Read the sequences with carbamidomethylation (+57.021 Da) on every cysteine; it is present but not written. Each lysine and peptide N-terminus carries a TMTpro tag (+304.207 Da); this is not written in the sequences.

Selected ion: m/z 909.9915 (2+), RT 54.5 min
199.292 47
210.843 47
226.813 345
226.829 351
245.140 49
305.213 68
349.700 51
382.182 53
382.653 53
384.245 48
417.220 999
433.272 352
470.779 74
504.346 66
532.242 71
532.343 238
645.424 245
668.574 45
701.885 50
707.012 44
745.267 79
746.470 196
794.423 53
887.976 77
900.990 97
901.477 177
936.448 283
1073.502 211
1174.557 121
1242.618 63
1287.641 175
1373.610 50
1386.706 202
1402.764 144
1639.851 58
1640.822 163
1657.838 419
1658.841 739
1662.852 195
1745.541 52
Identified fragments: whole tag at 305.213; y4 at 417.220; b1 at 433.272; a2 at 504.346; y5 at 532.242; b2 at 532.343; b3 at 645.424; b10++ at 701.885; b4 at 746.470; b12++ at 794.423; p-H2O++ at 900.990; p-NH3++ at 901.477; y9 at 936.448; y10 at 1073.502; y11 at 1174.557; y12 at 1287.641; y13 at 1386.706; b10 at 1402.764
Matches:
- QVLTHGFTVDGQGR, probability 99%
Modified residues: only the fixed ones; Elemental formula: C73[13C]7H128N22[15N]2O24; Theoretical neutral mass: 1817.9709 Da; Mass error: -1.3 ppm; Bonds covered: 8 of 13; Neutral mass: 1817.968 Da; Residues whose order the peaks leave open: G6-V9, G11-Q12, G13-R14

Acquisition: Digestion enzyme: trypsin. The peptides were measured on Orbitrap Fusion Lumos.